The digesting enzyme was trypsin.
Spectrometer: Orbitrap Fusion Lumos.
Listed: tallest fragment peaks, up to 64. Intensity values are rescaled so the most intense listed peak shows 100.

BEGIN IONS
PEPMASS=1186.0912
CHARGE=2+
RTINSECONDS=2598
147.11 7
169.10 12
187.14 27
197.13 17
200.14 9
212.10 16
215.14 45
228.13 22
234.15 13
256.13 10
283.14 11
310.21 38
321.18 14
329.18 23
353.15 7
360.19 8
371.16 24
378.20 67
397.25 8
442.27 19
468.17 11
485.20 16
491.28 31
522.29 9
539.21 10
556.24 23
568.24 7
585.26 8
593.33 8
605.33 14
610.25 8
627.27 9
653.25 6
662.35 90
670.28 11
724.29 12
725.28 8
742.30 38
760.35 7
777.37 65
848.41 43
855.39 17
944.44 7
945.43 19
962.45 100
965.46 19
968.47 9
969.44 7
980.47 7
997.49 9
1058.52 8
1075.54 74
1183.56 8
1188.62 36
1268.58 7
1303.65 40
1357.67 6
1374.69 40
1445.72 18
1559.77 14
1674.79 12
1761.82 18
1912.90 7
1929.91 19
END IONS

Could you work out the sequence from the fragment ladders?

At charge 2+, a precursor m/z of 1186.0912 gives a neutral mass of 2370.168 Da.

y series | from C-terminus | start H2O + H+ (19.018):
y1 147.11: +128.09 = K
y2 234.15: +87.04 = S
y3 321.18: +87.03 = S
y4 378.20: +57.02 = G
y5 491.28: +113.08 = L/I
y6 605.33: +114.05 = N
y7 662.35: +57.02 = G
y8 777.37: +115.02 = perhaps D
y9 848.41: +71.04 = A
y10 962.45: +114.04 = N
y11 1075.54: +113.09 = L/I
y12 1188.62: +113.08 = L/I
y13 1303.65: +115.03 = D
y14 1374.69: +71.04 = A
y15 1445.72: +71.03 = A
y16 1559.77: +114.05 = N
y17 1674.79: +115.02 = D
y18 1761.82: +87.03 = S
y20 1929.91: +168.09 = possibly A + P
The last y ion falls 441.27 short of MH+, which corresponds to a stretch of undetermined residues

Beginning at a proton (1.007), read the b ions from the N-terminus:
b2 215.14: +214.13 = possibly L/I + T
b4 442.27: +227.13 = possibly A + R, or L/I + N, or Q + V
b? 997.49: +555.22 = a stretch of undetermined residues
b? 1183.56: +186.07 = possibly W, or A + D, or E + G

That gives <gap 214.13><gap 227.13><gap 168.09>SDNAADLLNA<gap 115.02>GNLGSSK; these steps do not settle the rest. L = Leu or Ile.

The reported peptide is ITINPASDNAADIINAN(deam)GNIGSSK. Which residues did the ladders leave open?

IT accounts for the 214.13 gap (calc. 214.132).
IN accounts for the 227.13 gap (calc. 227.127).
PA accounts for the 168.09 gap (calc. 168.090).
N(deam) accounts for the 115.02 gap (calc. 115.027).
Its calculated mass is 2370.166 Da, and the precursor gives 2370.168.

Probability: 0.99
Assignments: y1+ = 147.11 | y2+ = 234.15 | y3+ = 321.18 | y4+ = 378.20 | y5+ = 491.28 | y6+ = 605.33 | y7+ = 662.35 | y8+ = 777.37 | y9+ = 848.41 | y10+ = 962.45 | y11+ = 1075.54 | y12+ = 1188.62 | y13+ = 1303.65 | y14+ = 1374.69 | y15+ = 1445.72 | y16+ = 1559.77 | y17+ = 1674.79 | y18+ = 1761.82 | y20+ = 1929.91 | y20++ = 965.46 | b2+ = 215.14 | b4+ = 442.27 | b10+ = 997.49 | b12+ = 1183.56 | y4-H2O+ = 360.19 | y8-NH3+ = 760.35 | y10-H2O+ = 944.44 | y10-NH3+ = 945.43 | y11-NH3+ = 1058.52 | y14-NH3+ = 1357.67 | y20-NH3+ = 1912.90 | b2-H2O+ = 197.13 | b3-H2O+ = 310.21 | b5-NH3+ = 522.29 | b6-NH3+ = 593.33 | b10-NH3+ = 980.47 | a2+ = 187.14 | int PA = 169.10 | int IN-CO = 200.14 | int NP = 212.10 | int IN = 228.13 | int PAS = 256.13 | int NPA = 283.14 | int TIN = 329.18 | int PASD = 371.16 | int PASDN = 485.20 | int PASDNA = 556.24